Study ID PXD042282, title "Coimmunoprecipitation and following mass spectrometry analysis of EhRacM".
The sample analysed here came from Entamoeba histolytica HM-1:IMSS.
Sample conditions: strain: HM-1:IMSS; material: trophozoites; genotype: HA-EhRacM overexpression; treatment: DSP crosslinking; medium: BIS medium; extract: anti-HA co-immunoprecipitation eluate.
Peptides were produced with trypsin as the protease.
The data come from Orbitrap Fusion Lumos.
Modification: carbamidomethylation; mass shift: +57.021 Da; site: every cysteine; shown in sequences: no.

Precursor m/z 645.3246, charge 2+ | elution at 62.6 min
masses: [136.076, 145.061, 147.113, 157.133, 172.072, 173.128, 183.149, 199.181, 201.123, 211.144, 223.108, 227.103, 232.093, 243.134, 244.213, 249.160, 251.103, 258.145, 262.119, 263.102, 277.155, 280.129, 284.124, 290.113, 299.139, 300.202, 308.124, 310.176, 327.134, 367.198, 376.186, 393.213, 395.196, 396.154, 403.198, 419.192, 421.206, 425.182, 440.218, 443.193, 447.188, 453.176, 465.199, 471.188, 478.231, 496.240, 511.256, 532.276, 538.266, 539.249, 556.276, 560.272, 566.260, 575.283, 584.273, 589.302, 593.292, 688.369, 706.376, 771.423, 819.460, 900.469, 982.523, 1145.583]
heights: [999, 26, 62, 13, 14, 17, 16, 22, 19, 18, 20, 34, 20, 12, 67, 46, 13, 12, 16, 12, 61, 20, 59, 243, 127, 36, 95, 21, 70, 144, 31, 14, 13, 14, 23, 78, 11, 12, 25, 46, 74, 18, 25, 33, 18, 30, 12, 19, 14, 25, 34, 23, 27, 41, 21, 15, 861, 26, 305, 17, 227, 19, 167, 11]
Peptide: GSYYLIPEGYK
Chance of being right: 99%
Other contenders: -
Modified residues: none
Molecular formula: C62H88N12O18
Calculated monoisotopic mass: 1288.6340 Da
Mass error: +0.5 ppm
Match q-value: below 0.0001
Protein's organism: Entamoeba histolytica
Residues the ladder does not order: G1-S2
Annotated peaks: {"136.08": "imm. Y", "145.06": "b2", "147.11": "y1", "183.15": "int(IP-CO)", "211.14": "int(IP)", "223.11": "int(SY-CO)", "227.10": "int(PE)", "249.16": "int(YL-CO)", "251.10": "int(SY)", "277.16": "int(YL)", "280.13": "a3", "284.12": "int(PEG)", "290.11": "b3-H2O", "299.14": "int(YY-CO)", "308.12": "b3", "310.18": "y2", "327.13": "int(YY)", "367.20": "y3", "440.22": "int(YYL)", "443.19": "a4", "447.19": "int(PEGY)", "453.18": "b4-H2O", "471.19": "b4", "478.23": "y4-H2O", "496.24": "y4", "556.28": "a5", "566.26": "b5-H2O", "575.28": "y5-H2O", "584.27": "b5", "593.29": "y5", "688.37": "y6-H2O", "706.38": "y6", "819.46": "y7", "982.52": "y8", "1145.58": "y9"}